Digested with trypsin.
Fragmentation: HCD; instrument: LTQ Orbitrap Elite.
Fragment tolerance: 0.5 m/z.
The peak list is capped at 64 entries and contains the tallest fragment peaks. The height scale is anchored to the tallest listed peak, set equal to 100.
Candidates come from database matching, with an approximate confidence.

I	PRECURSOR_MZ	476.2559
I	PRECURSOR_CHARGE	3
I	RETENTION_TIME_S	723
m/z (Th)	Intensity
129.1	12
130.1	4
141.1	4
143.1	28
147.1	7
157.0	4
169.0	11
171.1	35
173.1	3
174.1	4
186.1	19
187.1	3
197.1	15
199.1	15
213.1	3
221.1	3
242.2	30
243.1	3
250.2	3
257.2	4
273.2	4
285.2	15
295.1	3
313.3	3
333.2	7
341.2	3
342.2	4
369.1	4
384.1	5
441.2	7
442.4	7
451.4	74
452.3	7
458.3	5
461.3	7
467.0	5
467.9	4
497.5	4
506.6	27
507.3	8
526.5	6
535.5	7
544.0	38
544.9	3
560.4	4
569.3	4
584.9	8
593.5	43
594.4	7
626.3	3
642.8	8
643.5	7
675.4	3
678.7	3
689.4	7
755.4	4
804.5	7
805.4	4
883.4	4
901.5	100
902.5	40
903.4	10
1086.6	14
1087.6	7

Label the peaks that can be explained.
y(1) = 147.1 | y(3) = 333.2 | y(4) = 461.3 | y(5) = 560.4 | y(6) = 689.4 | y(7) = 804.5 | y(8) = 901.5 | y(8)²⁺ = 451.4 | y(10) = 1086.6 | y(10)²⁺ = 544.0 | y(11)²⁺ = 593.5 | y(12)²⁺ = 642.8 | b(2) = 143.1 | b(3) = 242.2 | b(4) = 341.2 | b(4)²⁺ = 171.1 | b(6) = 526.5 | y(1)-H2O = 129.1 | y(9)-H2O²⁺ = 506.6 | a(4) = 313.3 | y(7) iso1 = 805.4 | y(8) iso1 = 902.5 | y(10) iso1 = 1087.6

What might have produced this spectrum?
AAVVGQPDEVKGEK (almost certain, 99%)

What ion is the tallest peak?
The peak at m/z 901.5 comes from y(8), that is, the last 8 residues (PDEVKGEK), charge 1+.

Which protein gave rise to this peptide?
Acetate--CoA ligase (acsA, F4BX06, Methanothrix soehngenii), residues 562 to 575.

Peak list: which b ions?
b2, b3, b4 and b6.